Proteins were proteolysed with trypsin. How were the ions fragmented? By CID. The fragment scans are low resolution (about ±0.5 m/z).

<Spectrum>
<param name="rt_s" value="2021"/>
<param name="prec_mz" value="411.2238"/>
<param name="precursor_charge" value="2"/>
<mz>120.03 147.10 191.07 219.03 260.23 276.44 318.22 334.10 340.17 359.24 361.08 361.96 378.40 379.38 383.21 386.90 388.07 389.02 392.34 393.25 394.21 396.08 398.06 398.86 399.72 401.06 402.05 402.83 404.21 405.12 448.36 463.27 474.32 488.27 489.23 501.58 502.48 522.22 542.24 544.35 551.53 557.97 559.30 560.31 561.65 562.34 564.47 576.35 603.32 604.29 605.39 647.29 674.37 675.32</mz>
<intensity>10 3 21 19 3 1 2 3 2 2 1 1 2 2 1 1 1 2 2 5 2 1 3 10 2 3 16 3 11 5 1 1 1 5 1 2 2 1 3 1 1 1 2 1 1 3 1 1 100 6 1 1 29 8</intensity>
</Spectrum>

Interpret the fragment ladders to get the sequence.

The precursor ion (m/z 411.2238, charge 2+) has a neutral mass of 820.433 Da.

y ions read from the C-terminal end; the starting point is water plus a proton (19.018):
y1 147.10: +128.08 = K/Q
y2 260.23: +113.13 = L/I
y3 359.24: +99.01 = V
y4 488.27: +129.03 = E
y5 603.32: +115.05 = D
y6 674.37: +71.05 = A
Between the last y ion and the whole peptide (MH+): 147.07 = F

For the b series, read from the N-terminus and start from a proton (1.007):
b2 219.03: +218.02 = a gap that may be A + F, or A + M(+15.99), or C + D, or M + S (this step gives no order)
b3 334.10: +115.07 = D
b5 562.34: +228.24 = a gap that may be D + L/I, or E + V, or M + P, or N + N (this step gives no order)
b6 675.32: +112.98 = L/I
Final b -> MH+ less water: 128.11 = K/Q

The peptide FADEVIK is the match, with a theoretical mass of 820.433 Da. The mass differences alone cannot distinguish L from I or K from Q.

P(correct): 99%
Fragment ions:
147.10: y1
260.23: y2
359.24: y3
488.27: y4
603.32: y5
674.37: y6
219.03: b2
334.10: b3
562.34: b5
675.32: b6
191.07: a2
402.05: parent-H2O++
489.23: y4 isotope
604.29: y5 isotope